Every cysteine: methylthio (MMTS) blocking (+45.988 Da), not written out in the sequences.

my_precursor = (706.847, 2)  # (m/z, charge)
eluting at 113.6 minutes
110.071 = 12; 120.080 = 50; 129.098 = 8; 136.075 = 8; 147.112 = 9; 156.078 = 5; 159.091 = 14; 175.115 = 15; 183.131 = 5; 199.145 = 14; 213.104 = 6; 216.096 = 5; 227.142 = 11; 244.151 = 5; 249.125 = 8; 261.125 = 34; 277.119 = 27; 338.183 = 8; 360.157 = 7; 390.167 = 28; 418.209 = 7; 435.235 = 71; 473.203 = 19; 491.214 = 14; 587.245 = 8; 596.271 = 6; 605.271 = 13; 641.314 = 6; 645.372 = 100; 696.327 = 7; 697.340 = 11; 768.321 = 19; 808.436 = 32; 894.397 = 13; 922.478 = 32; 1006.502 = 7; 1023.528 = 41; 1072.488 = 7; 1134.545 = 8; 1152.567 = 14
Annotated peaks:
ion	m/z
immonium F	120.08
immonium Y	136.08
int. TN	216.10
int. FE-CO	249.13
b2+	261.13
int. FE	277.12
y2+	338.18
b3+	390.17
y3-NH3+	418.21
y3+	435.24
b4-H2O+	473.20
b4+	491.21
b5-H2O+	587.25
y10-H2O++	641.31
y5+	645.37
b6+	768.32
y6+	808.44
y7+	922.48
y8-NH3+	1006.50
y8+	1023.53
y9+	1152.57
Interpretation: [Acetyl]-AFETNYPIPYR - confident
Mods: acetylation on the N-terminus
Chemical formula: C67H93N15O19
Calculated monoisotopic mass: 1411.6772 Da
Share of listed intensity explained: 75%
Cleavages seen: 7 of 10
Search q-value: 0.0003
From protein: Galectin (HPBE_LOCUS13205, A0A3P8DGW1)
Location: 2-12
Protein's organism: Heligmosomoides polygyrus
Neutral mass: 1411.679 Da
Stretches of unproven order: A1-F2, P7-I8, Y10-R11

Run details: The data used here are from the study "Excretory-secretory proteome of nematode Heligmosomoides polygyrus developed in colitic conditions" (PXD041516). Organism: Heligmosomoides polygyrus bakeri. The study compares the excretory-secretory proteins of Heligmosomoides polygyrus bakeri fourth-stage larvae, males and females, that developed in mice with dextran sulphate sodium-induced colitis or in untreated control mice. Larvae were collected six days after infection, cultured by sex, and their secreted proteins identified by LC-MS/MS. L4 larvae collected 6 days post infection, cultured in vitro by sex; excretory-secretory proteins trypsin digested; LC-MS/MS on LTQ Orbitrap Elite (HCD); Mascot search against NCBInr Nematoda. Recorded for this sample: material: excretory-secretory products; time: L4 stage (6 days post infection). Protease: trypsin. The mass spectrometer was LTQ Orbitrap Elite.